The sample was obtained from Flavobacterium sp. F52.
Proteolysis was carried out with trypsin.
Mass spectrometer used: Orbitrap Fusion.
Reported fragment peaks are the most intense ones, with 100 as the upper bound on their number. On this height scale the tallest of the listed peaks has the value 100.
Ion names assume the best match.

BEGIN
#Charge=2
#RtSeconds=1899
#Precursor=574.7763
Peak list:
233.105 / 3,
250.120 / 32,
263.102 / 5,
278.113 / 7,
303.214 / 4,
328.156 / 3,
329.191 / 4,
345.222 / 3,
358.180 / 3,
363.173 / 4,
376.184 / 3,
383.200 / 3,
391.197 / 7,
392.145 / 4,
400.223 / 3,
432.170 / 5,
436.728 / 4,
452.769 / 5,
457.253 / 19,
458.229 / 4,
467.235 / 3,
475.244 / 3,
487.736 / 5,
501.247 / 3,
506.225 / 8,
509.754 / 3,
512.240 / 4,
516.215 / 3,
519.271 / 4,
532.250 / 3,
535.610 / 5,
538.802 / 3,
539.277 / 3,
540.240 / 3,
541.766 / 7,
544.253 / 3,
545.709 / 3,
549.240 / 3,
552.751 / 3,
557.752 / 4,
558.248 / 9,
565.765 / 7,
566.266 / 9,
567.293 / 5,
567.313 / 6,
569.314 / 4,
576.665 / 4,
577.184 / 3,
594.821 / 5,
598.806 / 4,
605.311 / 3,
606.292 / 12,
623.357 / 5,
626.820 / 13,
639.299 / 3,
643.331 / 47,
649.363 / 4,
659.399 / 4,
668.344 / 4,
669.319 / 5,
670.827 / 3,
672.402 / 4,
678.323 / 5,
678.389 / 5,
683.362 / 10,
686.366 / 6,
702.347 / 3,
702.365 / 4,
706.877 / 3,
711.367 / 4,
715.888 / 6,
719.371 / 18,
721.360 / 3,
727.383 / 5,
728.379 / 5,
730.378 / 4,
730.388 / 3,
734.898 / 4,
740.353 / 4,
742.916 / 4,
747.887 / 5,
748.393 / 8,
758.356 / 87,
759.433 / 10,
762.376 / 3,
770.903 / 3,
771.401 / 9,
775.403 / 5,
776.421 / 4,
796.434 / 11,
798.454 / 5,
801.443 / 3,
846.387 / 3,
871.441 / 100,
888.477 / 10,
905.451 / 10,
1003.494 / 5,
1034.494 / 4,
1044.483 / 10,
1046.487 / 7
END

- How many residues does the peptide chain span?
  It contains 10 residues.

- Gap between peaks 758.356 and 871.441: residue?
  Difference 113.085, in line with leucine or isoleucine (L/I) (residue mass 113.084).

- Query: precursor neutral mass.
  1147.538 Da, from (m/z − 1.00728) × 2.

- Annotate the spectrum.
  250.120 -> a2; 278.113 -> b2; 329.191 -> y3; 383.200 -> y4-NH3; 391.197 -> b3; 457.253 -> y5; 506.225 -> b4; 565.765 -> p-H2O^2+; 566.266 -> p-NH3^2+; 643.331 -> y6; 740.353 -> y7-H2O; 758.356 -> y7; 871.441 -> y8; 1034.494 -> y9

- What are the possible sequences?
  NYLDWGAGPR
Estimated confidence: strong
Other contenders: NYIDWGAGPR (very weak)

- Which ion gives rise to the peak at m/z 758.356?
  The annotation at m/z 758.356 is y7, which stands for the last 7 residues (DWGAGPR), charge 1+.

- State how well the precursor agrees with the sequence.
  The m/z calculates to 574.7778, so the error is -2.6 ppm.

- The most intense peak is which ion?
  That's y8 at m/z 871.441, in other words the last 8 residues (LDWGAGPR), charge 1+.